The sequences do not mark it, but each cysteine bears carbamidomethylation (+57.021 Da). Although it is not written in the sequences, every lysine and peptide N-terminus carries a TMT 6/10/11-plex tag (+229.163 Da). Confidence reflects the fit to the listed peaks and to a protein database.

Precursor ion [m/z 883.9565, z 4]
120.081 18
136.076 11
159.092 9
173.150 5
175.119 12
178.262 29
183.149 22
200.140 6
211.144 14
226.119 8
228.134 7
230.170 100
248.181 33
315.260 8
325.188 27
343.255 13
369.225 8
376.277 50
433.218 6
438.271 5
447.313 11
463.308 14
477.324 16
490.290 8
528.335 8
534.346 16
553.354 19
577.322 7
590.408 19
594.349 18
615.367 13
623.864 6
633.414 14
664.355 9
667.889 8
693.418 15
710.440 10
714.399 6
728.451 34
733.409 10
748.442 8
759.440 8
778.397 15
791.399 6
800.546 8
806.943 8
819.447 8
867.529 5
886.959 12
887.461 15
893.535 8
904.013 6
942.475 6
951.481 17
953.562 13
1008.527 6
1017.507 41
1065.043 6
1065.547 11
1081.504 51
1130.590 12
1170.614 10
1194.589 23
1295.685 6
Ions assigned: 376.277 -> y1 +K, 447.313 -> y2 +A, 534.346 -> y3 +S, 633.414 -> y4 +V, 748.442 -> y5 +D, 553.354 -> y6²⁺ +K, 667.889 -> y8²⁺ +ND, 733.409 -> y9²⁺ +M, 806.943 -> y10²⁺ +F, 886.959 -> y11²⁺ +C, 951.481 -> y12²⁺ +E, 1065.043 -> y14²⁺ +NI, 343.255 -> b1 +L, 490.290 -> b2 +M[+15.9949], 577.322 -> b3 +S, 664.355 -> b4 +S, 778.397 -> b5 +N, 1081.504 -> b8 +STD, 1194.589 -> b9 +L, 942.475 -> y12-H2O²⁺, 714.399 -> b5-CH4SO, 1017.507 -> b8-CH4SO, 1130.590 -> b9-CH4SO, 315.260 -> a1, 325.188 -> internal PLN, 438.271 -> internal LPLN, 120.081 -> immonium F, 230.170 -> tag ion, 887.461 -> y11²⁺ isotope, 1065.547 -> y14²⁺ isotope
Peptide call: LM[+15.9949]SSNSTDLPLNIECFMNDKDVSAK
Conf.: high, 99%
Could also be: none
Calculated mass: 3531.7868 Da; Bonds covered: 19 of 24; Precursor neutral mass: 3531.797 Da; Stretches of unproven order: S6-D8, P10-L11, N12-I13, N18-D19

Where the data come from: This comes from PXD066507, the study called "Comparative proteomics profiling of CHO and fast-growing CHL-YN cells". The sample comes from Cricetulus griseus. Sample conditions: tmt channels: CHO-K1-IgG cells, CHL-YN-IgG cells, lung tissue (triplicates); fraction: 12. Proteolysis was carried out with trypsin. Setup: Orbitrap Fusion Lumos, HCD.